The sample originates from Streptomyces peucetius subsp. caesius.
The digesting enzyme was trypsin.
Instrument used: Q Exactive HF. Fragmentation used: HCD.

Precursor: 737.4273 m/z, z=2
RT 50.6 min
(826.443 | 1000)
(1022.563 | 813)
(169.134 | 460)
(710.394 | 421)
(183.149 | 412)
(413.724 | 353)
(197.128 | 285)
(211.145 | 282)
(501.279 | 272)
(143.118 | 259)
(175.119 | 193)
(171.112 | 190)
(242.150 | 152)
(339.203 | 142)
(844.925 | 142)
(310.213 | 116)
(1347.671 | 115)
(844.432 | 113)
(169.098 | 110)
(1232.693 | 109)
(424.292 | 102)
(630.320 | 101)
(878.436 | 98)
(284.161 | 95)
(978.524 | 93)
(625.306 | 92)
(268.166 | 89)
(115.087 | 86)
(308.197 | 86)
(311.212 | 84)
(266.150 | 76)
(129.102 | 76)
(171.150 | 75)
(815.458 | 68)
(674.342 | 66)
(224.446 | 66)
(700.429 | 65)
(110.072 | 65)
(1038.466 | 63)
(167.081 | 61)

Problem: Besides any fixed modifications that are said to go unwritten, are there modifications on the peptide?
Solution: No modifications to list.

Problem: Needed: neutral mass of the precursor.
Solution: 1472.840 Da, obtained as 2 × (m/z − 1.00728).

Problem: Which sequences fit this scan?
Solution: GLAPLPVPVEPATGR
Estimated probability: 0.99
Could also be: n/a

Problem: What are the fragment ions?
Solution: 143.118 (a2), 169.098 (int. AP), 169.134 (int. PV-CO), 171.112 (b2), 175.119 (y1), 183.149 (int. PL-CO), 197.128 (int. PV), 211.145 (int. PL), 242.150 (b3), 308.197 (int. PLP), 310.213 (int. LPV), 339.203 (b4), 413.724 (y8(2+)), 501.279 (y5), 630.320 (y6), 826.443 (y8), 1022.563 (y10), 1232.693 (y12)

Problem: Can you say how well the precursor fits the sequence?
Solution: Calculated m/z: 737.4248; error: +3.3 ppm.

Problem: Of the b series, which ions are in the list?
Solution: b2, b3 and b4.

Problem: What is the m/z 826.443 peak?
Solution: The m/z 826.443 peak is y8, meaning the last 8 residues (PVEPATGR), charge 1+.